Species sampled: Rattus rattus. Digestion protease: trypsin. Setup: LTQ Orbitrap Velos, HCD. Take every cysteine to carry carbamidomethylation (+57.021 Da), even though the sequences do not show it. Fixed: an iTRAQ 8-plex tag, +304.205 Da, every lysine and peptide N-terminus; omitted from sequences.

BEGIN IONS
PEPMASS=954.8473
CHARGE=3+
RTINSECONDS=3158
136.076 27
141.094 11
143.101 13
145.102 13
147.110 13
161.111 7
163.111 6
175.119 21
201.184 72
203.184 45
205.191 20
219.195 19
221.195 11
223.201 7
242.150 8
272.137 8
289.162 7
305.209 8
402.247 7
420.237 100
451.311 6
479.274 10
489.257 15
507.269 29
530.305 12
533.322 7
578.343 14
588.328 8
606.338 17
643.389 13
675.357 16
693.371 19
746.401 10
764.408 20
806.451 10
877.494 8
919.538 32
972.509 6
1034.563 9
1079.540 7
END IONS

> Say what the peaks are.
[(136.076, "imm. Y"), (175.119, "y1"), (242.150, "LQ internal"), (272.137, "y2-NH3"), (289.162, "y2"), (305.209, "tag ion"), (402.247, "y3"), (420.237, "b1"), (479.274, "a2"), (489.257, "b2-H2O"), (507.269, "b2"), (530.305, "y4"), (578.343, "a3"), (588.328, "b3-H2O"), (606.338, "b3"), (643.389, "y5"), (675.357, "b4-H2O"), (693.371, "b4"), (746.401, "b5-H2O"), (764.408, "b5"), (806.451, "y6"), (877.494, "b6"), (919.538, "y7"), (972.509, "b13++"), (1034.563, "y8"), (1079.540, "b8")]

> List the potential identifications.
DSVSALSDKTSEDLYLQLNR
Match probability: 99%
Could also be: none

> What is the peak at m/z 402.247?
The ion at m/z 402.247 is y3, corresponding to the last 3 residues (LNR), charge 1+.

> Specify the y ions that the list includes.
y1, y2, y3, y4, y5, y6, y7 and y8.